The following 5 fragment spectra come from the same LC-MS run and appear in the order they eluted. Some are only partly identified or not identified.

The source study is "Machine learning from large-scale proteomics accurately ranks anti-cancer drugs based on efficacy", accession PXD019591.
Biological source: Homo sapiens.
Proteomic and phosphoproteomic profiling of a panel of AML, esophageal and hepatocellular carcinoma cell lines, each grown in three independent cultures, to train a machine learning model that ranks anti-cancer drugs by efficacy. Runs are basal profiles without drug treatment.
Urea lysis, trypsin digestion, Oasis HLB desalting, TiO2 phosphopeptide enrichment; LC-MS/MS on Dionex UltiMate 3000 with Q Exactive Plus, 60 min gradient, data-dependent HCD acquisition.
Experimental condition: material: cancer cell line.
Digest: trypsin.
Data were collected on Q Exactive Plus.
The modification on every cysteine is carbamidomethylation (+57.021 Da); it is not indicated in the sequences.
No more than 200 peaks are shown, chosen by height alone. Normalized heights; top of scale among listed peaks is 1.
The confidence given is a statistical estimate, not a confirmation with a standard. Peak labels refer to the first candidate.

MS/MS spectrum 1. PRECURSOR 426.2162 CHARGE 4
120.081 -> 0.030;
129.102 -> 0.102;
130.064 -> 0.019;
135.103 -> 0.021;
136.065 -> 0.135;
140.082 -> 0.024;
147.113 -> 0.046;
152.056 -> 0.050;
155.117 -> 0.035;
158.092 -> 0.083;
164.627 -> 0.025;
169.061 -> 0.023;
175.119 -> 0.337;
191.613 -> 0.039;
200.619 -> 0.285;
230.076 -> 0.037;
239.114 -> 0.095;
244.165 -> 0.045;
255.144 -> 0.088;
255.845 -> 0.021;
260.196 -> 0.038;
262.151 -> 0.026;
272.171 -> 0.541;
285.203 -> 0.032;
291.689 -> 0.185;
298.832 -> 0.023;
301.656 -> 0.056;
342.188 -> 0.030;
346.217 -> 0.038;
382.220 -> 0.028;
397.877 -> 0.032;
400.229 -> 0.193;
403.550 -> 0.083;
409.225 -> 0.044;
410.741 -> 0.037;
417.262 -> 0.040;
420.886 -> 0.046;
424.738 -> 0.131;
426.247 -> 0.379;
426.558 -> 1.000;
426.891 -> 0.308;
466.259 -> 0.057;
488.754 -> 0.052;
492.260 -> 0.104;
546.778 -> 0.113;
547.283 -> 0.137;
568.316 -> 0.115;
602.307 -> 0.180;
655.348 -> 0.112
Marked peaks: 272.17 (y2) | 175.12 (y1) | 200.62 (b3++) | 400.23 (b3) | 568.32 (y5-H3PO4) | 655.35 (y6-H3PO4) | 239.11 (int. TH) | 255.14 (y2-NH3) | 158.09 (y1-NH3) | 466.26 (b8-H2O++) | 191.61 (b3-H2O++) | 285.20 (b2) | 382.22 (b3-H2O)
Interpretation: RKDPLTHTSNS(ph)LPR
P(correct): 75%
Lower-ranked matches: RKDPLTHTS(ph)NSLPR, probability 5%; RKDPLT(ph)HTSNSLPR, probability 5%
Taxon: Homo sapiens

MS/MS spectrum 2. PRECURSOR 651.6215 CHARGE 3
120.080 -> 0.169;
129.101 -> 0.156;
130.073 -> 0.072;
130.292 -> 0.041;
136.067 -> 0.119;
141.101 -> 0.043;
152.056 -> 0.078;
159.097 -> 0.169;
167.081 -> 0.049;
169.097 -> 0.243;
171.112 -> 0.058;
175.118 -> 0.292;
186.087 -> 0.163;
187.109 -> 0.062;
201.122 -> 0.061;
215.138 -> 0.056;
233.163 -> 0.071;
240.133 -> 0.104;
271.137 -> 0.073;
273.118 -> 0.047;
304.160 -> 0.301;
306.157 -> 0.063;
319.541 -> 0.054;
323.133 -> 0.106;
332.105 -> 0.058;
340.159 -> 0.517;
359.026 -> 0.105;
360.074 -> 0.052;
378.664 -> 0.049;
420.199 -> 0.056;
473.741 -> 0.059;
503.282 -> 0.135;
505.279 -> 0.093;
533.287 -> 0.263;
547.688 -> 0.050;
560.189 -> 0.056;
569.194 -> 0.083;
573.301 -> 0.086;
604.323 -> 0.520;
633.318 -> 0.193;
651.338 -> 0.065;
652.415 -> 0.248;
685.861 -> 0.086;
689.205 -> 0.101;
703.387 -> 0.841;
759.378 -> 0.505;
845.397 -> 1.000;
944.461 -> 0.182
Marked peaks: 703.39 (y6) | 604.32 (y5) | 759.38 (y14-NH3++) | 175.12 (y1) | 533.29 (y4) | 689.21 (b6-H2O) | 569.19 (b10++) | 306.16 (y2) | 420.20 (y3) | 560.19 (b10-H2O++)
Interpretation: HS(ph)NSNSVDDTIVALNMR
P(correct): 40%
Lower-ranked matches: HSNS(ph)NSVDDTIVALNMR, probability 30%; HSNSNS(ph)VDDTIVALNMR, probability 20%
Taxon: Homo sapiens

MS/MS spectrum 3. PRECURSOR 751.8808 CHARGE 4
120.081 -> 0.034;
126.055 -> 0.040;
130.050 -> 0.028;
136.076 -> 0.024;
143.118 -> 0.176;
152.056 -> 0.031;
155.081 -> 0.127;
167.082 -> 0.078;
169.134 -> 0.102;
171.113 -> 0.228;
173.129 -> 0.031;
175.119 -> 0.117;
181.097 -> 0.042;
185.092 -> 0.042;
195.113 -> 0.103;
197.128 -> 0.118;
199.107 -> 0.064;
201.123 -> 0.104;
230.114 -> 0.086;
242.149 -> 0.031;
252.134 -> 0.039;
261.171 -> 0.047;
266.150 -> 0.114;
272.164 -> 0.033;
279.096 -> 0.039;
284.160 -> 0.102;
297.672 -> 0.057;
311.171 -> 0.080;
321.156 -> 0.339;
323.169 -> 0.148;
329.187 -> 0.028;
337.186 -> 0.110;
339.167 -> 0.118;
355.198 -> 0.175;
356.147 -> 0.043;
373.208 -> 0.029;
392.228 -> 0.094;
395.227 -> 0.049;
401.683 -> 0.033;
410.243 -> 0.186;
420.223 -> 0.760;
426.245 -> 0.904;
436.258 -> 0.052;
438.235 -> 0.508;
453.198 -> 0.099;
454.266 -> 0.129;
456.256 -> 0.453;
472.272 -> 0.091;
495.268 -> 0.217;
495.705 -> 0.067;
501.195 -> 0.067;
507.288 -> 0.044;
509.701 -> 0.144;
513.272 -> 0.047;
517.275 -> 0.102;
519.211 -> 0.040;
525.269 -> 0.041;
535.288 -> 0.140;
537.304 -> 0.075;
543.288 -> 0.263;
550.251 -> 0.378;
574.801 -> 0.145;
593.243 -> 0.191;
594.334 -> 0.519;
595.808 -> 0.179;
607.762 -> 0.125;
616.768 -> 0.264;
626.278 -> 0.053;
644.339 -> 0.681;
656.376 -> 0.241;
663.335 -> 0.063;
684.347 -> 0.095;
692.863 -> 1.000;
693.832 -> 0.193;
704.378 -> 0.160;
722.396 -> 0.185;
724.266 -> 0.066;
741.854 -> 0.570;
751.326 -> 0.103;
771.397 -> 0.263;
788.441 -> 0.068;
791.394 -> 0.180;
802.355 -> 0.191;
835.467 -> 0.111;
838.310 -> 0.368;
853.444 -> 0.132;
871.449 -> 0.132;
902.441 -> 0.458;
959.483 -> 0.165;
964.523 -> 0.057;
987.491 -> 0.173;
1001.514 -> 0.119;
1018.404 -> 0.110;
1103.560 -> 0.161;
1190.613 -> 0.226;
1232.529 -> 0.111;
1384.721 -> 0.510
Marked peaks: 692.86 (y13-H3PO4++) | 426.25 (y4) | 644.34 (y12-H3PO4++) | 741.85 (y13++) | 594.33 (y6-H3PO4) | 1384.72 (y13-H3PO4) | 438.24 (int. PGPSV) | 550.25 (int. PPPEE) | 171.11 (b2) | 1190.61 (y11-H3PO4) | 495.27 (y5-H3PO4) | 593.24 (y5) | 802.36 (y7-H2O) | 722.40 (y7-H3PO4) | 791.39 (y14++) | 595.81 (y11-H3PO4++) | 143.12 (a2) | 355.20 (b4-H2O) | 535.29 (int. PVPGPS) | 871.45 (b9-H2O) | 454.27 (b5-H2O) | 155.08 (int. PG) | 339.17 (int. PGPS) | 197.13 (int. PV) | 175.12 (y1) | 266.15 (int. PSV-H2O) | 201.12 (int. VT) | 195.11 (int. PP) | 169.13 (int. PV-CO) | 284.16 (int. PSV) | 453.20 (int. PPEE) | 472.27 (b5) | 230.11 (int. TQ) | 167.08 (int. PS-H2O) | 199.11 (int. TP) | 663.34 (int. PPPEEL) | 297.67 (y6-H3PO4++) | 964.52 (y9-H3PO4) | 395.23 (int. TPVP) | 356.15 (int. PEE) | 181.10 (int. TP-H2O) | 185.09 (int. PS) | 252.13 (int. PGP) | 401.68 (y7-H2O++) | 272.16 (b3) | 242.15 (int. LQ) | 173.13 (int. VT-CO) | 373.21 (b4)
Interpretation: AVTTVTQSTPVPGPSVPPPEELQVS(ph)PGPR
P(correct): 99%
Lower-ranked matches: nothing close
Backbone bonds with an ion: 9 of 28 | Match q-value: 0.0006 | Taxon: Homo sapiens

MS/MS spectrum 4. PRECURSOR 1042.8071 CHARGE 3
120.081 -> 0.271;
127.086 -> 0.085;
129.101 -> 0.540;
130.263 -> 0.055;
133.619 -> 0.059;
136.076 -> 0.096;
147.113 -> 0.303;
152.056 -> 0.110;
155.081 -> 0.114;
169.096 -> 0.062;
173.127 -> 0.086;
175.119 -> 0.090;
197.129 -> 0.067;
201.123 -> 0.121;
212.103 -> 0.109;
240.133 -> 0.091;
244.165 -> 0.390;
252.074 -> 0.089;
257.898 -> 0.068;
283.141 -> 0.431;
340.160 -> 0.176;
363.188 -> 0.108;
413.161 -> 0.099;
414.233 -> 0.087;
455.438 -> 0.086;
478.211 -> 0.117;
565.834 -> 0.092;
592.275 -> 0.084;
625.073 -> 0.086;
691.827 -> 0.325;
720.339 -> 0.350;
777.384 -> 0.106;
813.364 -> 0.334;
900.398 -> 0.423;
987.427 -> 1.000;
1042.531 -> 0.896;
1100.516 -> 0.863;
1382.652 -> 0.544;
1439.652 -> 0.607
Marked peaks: 987.43 (y9) | 1100.52 (y10) | 1439.65 (y14) | 1382.65 (y13) | 283.14 (int. PGQ) | 900.40 (y8) | 720.34 (y14++) | 813.36 (y7) | 691.83 (y13++) | 147.11 (y1) | 120.08 (imm(F)) | 340.16 (int. GPGQ) | 201.12 (int. IS) | 478.21 (y4) | 155.08 (int. GP) | 212.10 (int. GPG) | 363.19 (y3) | 136.08 (imm(Y)) | 173.13 (int. IS-CO) | 127.09 (int. GP-CO)
Interpretation: KISENS(ph)YSLDDLEIGPGQLSSSTFDSEK
P(correct): 30%
Lower-ranked matches: KIS(ph)ENSYSLDDLEIGPGQLSSSTFDSEK, probability 25%; KISENSYS(ph)LDDLEIGPGQLSSSTFDSEK, probability 25%; KISENSY(ph)SLDDLEIGPGQLSSSTFDSEK, probability 5%
Taxon: Homo sapiens

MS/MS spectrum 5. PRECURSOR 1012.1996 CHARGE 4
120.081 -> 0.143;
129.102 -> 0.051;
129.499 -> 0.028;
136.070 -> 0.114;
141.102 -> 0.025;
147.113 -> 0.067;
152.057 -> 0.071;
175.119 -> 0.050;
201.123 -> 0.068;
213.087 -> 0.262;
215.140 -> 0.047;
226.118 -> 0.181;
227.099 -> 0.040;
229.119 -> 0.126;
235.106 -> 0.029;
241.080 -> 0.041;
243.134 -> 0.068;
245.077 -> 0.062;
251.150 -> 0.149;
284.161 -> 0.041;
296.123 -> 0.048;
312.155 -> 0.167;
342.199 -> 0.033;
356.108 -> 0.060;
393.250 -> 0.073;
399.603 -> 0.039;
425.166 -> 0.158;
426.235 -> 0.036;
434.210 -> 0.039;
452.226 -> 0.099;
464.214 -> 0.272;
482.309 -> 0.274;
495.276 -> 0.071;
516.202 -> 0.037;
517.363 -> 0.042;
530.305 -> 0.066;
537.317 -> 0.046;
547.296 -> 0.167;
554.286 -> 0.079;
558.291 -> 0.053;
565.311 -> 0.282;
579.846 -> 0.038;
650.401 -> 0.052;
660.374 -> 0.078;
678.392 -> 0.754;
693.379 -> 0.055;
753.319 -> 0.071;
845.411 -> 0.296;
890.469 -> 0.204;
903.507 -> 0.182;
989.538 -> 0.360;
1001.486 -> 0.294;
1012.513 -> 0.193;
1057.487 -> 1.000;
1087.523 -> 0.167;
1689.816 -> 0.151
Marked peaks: 1057.49 (y18-H3PO4++) | 678.39 (b6) | 989.54 (b9) | 845.41 (y14++) | 565.31 (b5) | 213.09 (int. PD) | 890.47 (b8) | 547.30 (b5-H2O) | 312.16 (int. PDV) | 1689.82 (y14) | 251.15 (b2) | 120.08 (imm(F)) | 229.12 (int. DI) | 452.23 (b4) | 554.29 (int. PDVLE) | 393.25 (y3) | 495.28 (b9++) | 243.13 (int. LE) | 201.12 (int. SI) | 147.11 (y1) | 530.31 (y4) | 245.08 (int. ED) | 693.38 (y5) | 650.40 (a6) | 129.10 (y1-H2O) | 215.14 (int. LE-CO) | 537.32 (a5) | 434.21 (b4-H2O)
Interpretation: LHNSIIPDVLEEDEDDPES(ph)EPEGQDIDELYHFVK
P(correct): 90%
Lower-ranked matches: nothing close
Backbone bonds with an ion: 11 of 33 | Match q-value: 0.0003 | Taxon: Homo sapiens